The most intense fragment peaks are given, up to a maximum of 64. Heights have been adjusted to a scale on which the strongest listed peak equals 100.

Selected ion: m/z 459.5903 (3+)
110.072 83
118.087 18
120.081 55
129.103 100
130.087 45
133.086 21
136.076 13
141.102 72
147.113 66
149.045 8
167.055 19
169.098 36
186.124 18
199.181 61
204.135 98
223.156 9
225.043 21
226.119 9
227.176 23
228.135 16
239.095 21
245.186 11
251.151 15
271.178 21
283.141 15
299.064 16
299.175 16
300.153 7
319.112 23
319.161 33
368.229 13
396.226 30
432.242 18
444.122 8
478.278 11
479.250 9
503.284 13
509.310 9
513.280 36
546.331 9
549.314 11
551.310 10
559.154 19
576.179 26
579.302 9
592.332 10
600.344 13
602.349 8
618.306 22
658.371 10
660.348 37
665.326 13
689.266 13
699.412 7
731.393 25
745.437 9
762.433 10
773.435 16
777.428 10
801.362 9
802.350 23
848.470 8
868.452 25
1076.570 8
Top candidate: PAGGLIHLDALDGK (99%)
Intensity explained: 58%; Protein: MAP7 domain-containing protein 2 (MAP7D2, Q96T17); Location: 620-633; Residues whose order the peaks leave open: P1-A2
Assignments: 129.103 = y1-H2O; 204.135 = y2; 110.072 = immonium H; 141.102 = a2; 147.113 = y1; 199.181 = internal LI-CO; 130.087 = y1-NH3; 169.098 = b2; 319.161 = y3; 396.226 = b5; 868.452 = y8; 731.393 = y7; 227.176 = internal LI; 618.306 = y6; 186.124 = y2-H2O; 432.242 = y4; 228.135 = internal GGL; 251.151 = internal IH; 283.141 = b4; 368.229 = a5; 503.284 = y5; 223.156 = internal IH-CO; 509.310 = b6; 226.119 = b3

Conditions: Organism of origin: Homo sapiens. Digestion of the proteins employed trypsin. Fragmentation mode: HCD.